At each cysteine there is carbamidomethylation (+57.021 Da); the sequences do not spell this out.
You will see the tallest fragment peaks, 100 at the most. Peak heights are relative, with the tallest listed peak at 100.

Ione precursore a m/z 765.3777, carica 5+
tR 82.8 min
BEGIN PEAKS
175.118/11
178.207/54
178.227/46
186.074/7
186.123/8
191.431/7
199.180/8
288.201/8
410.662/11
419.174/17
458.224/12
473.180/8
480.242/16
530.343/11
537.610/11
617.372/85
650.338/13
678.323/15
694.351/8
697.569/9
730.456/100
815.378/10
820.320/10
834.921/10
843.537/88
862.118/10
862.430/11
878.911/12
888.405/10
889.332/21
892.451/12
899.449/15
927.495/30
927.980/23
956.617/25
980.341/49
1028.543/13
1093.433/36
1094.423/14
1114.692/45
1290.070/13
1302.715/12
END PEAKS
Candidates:
1) KEAESCDCLQGFQLTHSLGGGTGSGMGTLLISK[+114.0429]IR - 0.45
2) KEAESCDCLQGFQLTHSLGGGTGSGMGTLLLSK[+114.0429]IR - 0.45
Peak assignments, assuming the first: 175.118 is y1; 288.201 is y2; 530.343 is y3; 617.372 is y4; 730.456 is y5; 843.537 is y6; 956.617 is y7; 1114.692 is y9; 1028.543 is y20^2; 458.224 is b4; 820.320 is b7; 410.662 is b7^2; 980.341 is b8; 1093.433 is b9

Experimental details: The biological material was derived from Homo sapiens. Sample details: strain: HEK293T; material: cells; genotype: mysterin RING finger and RZ finger mutant (H4014N/H4509A) overexpression; extract: K-ε-GG ubiquitin remnant peptide enrichment. Peptides were produced with trypsin as the protease. Acquired on Orbitrap Fusion Lumos with HCD.